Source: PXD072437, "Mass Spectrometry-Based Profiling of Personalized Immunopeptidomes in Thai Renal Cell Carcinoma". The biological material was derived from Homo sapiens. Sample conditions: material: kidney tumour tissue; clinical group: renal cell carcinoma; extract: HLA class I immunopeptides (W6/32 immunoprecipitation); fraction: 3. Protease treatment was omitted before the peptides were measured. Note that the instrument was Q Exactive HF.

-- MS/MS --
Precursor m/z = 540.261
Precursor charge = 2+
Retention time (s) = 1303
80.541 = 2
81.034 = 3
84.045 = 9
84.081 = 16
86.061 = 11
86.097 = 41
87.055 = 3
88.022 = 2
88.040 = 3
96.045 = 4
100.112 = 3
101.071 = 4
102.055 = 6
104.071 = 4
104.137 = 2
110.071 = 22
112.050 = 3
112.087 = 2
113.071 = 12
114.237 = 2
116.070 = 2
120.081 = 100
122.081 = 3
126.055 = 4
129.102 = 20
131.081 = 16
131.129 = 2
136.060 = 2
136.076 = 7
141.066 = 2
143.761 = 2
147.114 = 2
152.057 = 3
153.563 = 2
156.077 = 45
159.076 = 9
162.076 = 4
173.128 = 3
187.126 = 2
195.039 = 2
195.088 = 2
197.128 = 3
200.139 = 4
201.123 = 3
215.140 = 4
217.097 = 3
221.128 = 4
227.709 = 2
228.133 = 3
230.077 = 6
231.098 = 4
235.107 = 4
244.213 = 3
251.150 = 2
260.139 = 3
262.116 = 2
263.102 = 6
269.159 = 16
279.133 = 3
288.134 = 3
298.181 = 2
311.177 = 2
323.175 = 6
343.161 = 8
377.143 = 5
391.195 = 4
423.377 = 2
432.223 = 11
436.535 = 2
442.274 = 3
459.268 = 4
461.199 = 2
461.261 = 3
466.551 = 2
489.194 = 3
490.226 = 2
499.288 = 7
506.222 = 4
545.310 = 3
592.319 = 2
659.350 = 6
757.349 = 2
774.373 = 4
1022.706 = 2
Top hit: GTFDNIYLH (0.99)
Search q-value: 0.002
Protein's organism: Homo sapiens
Residues whose order the peaks leave open: G1-T2
Fragment matches: 156.08 = y1, 269.16 = y2, 432.22 = y3, 545.31 = y4, 659.35 = y5, 774.37 = y6, 159.08 = b2, 251.15 = y2-H2O, 757.35 = y6-NH3, 141.07 = b2-H2O, 288.13 = b3-H2O, 131.08 = a2, 200.14 = internal-NI-CO, 228.13 = internal-NI, 230.08 = internal-DN, 235.11 = internal-FD-CO, 263.10 = internal-FD, 343.16 = internal-DNI, 377.14 = internal-FDN, 391.20 = internal-NIY, 490.23 = internal-FDNI, 506.22 = internal-DNIY, 86.10 = imm(L/I), 87.06 = imm(N), 88.04 = imm(D), 110.07 = imm(H), 120.08 = imm(F), 136.08 = imm(Y)